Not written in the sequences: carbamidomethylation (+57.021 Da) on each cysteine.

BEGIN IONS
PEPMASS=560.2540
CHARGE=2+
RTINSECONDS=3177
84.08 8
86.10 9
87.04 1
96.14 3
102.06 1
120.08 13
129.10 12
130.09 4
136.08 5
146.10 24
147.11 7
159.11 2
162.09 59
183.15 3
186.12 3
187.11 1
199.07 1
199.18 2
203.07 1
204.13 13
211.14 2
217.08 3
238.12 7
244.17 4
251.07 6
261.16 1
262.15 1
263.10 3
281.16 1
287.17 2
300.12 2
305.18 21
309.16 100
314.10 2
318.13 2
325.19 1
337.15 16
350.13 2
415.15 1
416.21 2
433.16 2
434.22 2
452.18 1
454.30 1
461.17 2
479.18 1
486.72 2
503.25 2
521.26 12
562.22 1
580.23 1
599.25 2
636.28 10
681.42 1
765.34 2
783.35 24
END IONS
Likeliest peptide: (+26)-FYFDSETGK
Match confidence: 75%
Other candidates: none
Measured neutral mass: 1118.493 Da
Fragment matches:
mz,ion
84.08,immonium K-17
102.06,immonium E
120.08,immonium F
129.10,y1-18
130.09,y1-17
136.08,immonium Y
146.10,a1
147.11,y1
186.12,y2-18
187.11,y2-17
199.07,int. SE-18
203.07,int. DS
204.13,y2
217.08,int. SE
263.10,int. FD
287.17,y3-18
300.12,int. SET-18
305.18,y3
309.16,a2
318.13,int. SET
337.15,b2
350.13,int. FDS
416.21,y4-18
434.22,y4
479.18,int. FDSE
503.25,y5-18
521.26,y5
599.25,b4
636.28,y6
765.34,y7-18
783.35,y7

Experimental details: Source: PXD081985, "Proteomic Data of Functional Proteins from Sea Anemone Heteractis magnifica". The sample: organism: Heteractis magnifica; material: tentacle tissue. Protease for the digest: trypsin. For these measurements the instrument was Q Exactive and fragmentation was done by HCD.